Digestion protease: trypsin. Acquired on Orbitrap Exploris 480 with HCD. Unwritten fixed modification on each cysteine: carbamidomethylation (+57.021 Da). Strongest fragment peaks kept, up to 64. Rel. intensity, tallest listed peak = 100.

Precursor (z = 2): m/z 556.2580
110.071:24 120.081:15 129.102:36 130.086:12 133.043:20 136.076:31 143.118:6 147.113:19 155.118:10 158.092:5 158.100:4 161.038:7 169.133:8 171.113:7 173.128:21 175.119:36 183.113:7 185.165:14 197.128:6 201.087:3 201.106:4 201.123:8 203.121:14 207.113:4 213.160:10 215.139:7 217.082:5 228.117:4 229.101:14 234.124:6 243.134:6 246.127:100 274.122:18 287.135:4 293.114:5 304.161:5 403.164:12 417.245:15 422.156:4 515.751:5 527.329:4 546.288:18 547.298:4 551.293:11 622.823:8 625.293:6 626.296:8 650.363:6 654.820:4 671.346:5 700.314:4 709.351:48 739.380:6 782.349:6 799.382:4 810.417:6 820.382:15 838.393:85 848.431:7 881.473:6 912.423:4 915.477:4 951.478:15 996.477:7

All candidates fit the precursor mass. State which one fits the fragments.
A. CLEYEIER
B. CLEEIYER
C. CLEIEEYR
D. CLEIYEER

Choice A, CLEYEIER.

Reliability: high, 99%
Assigned peaks: a2 at 246.127, y6 at 838.393, y5 at 709.351, y1 at 175.119, imm Y at 136.076, a1 at 133.043, b2 at 274.122, y4 at 546.288, y7 at 951.478, y6-H2O at 820.382, y3 at 417.245, b3 at 403.164, internal LE-CO at 215.139, internal LE at 243.134, y2 at 304.161, internal EY at 293.114, y1-NH3 at 158.092, internal EYE at 422.156, y2-NH3 at 287.135